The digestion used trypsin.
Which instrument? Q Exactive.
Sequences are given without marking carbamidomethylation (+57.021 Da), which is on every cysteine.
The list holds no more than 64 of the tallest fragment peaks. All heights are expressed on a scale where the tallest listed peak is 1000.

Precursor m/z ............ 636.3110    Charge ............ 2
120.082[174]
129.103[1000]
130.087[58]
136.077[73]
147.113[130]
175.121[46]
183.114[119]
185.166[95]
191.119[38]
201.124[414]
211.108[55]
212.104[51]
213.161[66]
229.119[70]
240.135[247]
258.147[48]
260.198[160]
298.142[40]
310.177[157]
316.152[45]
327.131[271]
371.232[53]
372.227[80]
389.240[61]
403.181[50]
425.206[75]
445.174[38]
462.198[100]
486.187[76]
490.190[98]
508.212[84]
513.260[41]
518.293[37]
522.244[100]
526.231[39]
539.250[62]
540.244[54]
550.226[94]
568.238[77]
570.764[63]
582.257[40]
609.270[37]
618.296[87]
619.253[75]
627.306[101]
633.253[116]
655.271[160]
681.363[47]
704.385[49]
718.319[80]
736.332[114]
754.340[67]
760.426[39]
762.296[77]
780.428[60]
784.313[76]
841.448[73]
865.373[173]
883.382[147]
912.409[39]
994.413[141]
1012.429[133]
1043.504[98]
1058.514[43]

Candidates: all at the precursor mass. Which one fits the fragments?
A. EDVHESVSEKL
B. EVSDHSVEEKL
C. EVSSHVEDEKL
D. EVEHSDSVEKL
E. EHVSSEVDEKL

B
Looking at matched b and y ions, we get 5 for A, 13 for B, 11 for C, 10 for D and 6 for E.

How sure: near certain, 99%
Annotation:
- a2, 201.124
- b2-H2O, 211.108
- b2, 229.119
- y2, 260.198
- b3-H2O, 298.142
- b3, 316.152
- y3-H2O, 371.232
- y3, 389.240
- a5, 540.244
- b5-H2O, 550.226
- b5, 568.238
- b10 2+, 570.764
- prec-H2O 2+, 627.306
- b6, 655.271
- y6, 704.385
- b7-H2O, 736.332
- b7, 754.340
- y7, 841.448
- b8-H2O, 865.373
- b8, 883.382
- b9-H2O, 994.413
- b9, 1012.429
- y9, 1043.504